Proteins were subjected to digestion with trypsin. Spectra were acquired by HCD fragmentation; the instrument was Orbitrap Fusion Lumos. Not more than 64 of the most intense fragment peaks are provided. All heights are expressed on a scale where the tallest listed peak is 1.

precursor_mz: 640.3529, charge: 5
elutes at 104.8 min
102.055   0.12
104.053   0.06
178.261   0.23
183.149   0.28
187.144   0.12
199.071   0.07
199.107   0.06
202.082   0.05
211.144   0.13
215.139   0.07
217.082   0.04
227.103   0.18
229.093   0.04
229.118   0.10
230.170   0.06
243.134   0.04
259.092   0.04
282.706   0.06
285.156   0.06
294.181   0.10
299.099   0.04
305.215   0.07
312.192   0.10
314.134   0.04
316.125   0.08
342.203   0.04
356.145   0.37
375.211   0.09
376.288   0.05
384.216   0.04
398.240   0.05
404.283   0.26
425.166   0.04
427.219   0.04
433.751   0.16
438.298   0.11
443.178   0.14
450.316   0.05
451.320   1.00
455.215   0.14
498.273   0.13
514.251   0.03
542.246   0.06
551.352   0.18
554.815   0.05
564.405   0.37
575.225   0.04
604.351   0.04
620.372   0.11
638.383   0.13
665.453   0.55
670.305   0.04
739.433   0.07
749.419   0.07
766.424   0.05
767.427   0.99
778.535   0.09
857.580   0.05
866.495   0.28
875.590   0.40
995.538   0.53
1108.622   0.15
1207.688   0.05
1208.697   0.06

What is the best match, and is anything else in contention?
[TMTpro]-VFSEVELVSNNMQSPEEVPITLK[TMTpro]
Match probability: 0.99
Next best: none

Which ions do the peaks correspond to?
102.055: immonium E
104.053: immonium M
183.149: internal-PI-CO
187.144: internal-IT-CO
199.071: internal-SE-H2O
199.107: internal-PE-CO
202.082: internal-SN
211.144: internal-PI
215.139: internal-IT
217.082: internal-SE
227.103: internal-PE
229.093: internal-NN
229.118: internal-EV
243.134: internal-EL
259.092: internal-EE
282.706: y2++
294.181: internal-PIT-H2O
305.215: cleaved tag
312.192: internal-PIT
314.134: internal-SPE
316.125: internal-SNN
342.203: internal-VEL
356.145: internal-PEE
376.288: a1
404.283: b1
438.298: y5++
443.178: internal-SPEE
451.320: y1
455.215: internal-PEEV
551.352: b2
564.405: y2
620.372: b3-H2O
638.383: b3
665.453: y3
739.433: a4
749.419: b4-H2O
767.427: b4
778.535: y4
857.580: y5-H2O
866.495: b5
875.590: y5
995.538: b6
1108.622: b7
1207.688: b8
1208.697: b8 isotope

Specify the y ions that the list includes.
y1, y2, y3, y4 and y5.

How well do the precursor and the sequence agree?
The theoretical m/z is 640.3510, which gives an error of +3.0 ppm.

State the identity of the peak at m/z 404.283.
The peak at m/z 404.283 is assigned to b1, which represents the first residue (V), charge 1+.